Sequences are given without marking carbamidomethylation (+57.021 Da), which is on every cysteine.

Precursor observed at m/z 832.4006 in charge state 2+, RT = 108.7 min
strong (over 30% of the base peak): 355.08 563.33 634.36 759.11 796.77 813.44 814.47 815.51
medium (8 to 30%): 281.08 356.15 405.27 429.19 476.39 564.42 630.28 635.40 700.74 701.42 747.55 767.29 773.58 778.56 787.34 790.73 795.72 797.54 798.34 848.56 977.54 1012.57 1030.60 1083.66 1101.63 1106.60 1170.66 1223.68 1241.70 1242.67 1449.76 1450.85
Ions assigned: 405.27 -> y3 +KEE, 476.39 -> y4 +A, 563.33 -> y5 +S, 634.36 -> y6 +A, 747.55 -> y7 +L, 848.56 -> y8 +T, 977.54 -> y9 +E, 1106.60 -> y10 +E, 1449.76 -> y13 +DDL, 1030.60 -> b9, 1101.63 -> b10 +A, 759.11 -> b14++, 1012.57 -> b9-H2O, 1083.66 -> b10-H2O, 1170.66 -> b11-H2O, 1241.70 -> b12-H2O, 564.42 -> y5 M+1, 635.40 -> y6 M+1, 1242.67 -> b12-H2O M+1, 1450.85 -> y13 M+1
Top hit: TIDDLEETLASAKEE
Probability correct: 99%
Elemental formula: C69H114N16O31; Termini: one end was not made by the enzyme

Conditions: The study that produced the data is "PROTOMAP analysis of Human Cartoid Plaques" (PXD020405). This one is from Homo sapiens. The sample was digested using trypsin. Peptides were fragmented with CID. The fragment scans are low resolution (about ±0.5 m/z).